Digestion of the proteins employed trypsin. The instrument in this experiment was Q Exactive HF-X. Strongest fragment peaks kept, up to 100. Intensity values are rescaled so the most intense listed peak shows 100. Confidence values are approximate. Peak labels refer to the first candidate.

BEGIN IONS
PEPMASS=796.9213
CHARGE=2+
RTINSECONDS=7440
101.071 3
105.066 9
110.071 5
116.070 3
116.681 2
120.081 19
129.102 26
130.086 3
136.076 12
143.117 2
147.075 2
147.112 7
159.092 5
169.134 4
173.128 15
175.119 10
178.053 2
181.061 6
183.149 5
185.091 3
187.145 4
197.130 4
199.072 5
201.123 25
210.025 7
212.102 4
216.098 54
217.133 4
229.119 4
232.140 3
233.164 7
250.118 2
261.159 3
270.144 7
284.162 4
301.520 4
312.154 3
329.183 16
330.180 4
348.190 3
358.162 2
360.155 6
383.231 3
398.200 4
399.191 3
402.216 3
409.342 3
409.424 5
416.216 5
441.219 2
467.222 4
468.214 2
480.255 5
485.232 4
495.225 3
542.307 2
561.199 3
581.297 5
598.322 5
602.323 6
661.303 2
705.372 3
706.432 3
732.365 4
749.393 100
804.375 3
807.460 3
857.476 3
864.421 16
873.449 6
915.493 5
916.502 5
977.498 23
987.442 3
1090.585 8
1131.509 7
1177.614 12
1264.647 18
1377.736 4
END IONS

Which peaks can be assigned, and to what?
- imm Q, 101.071
- imm F, 120.081
- int. LS-CO, 173.128
- y1, 175.119
- b2-NH3, 199.072
- int. LS, 201.123
- b2, 216.098
- int. LD, 229.119
- y2, 232.140
- int. PAT, 270.144
- b3-NH3, 312.154
- b3, 329.183
- b4-H2O, 398.200
- b4-NH3, 399.191
- b4, 416.216
- y4, 480.255
- b5-H2O, 485.232
- y5, 581.297
- b6-H2O, 598.322
- y7-NH3, 732.365
- y7, 749.393
- y8, 864.421
- y9, 977.498
- y10, 1090.585
- y11, 1177.614
- y12, 1264.647
- y13, 1377.736

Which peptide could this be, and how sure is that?
  SQLSSILDPATFTGR [very strong, 99%]

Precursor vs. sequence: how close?
Taking 796.9176 as the calculated m/z, the error equals +4.7 ppm.

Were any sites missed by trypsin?
Missed sites: 0.

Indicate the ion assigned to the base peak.
mz=749.393; ion=y7; description=the last 7 residues (PATFTGR), charge 1+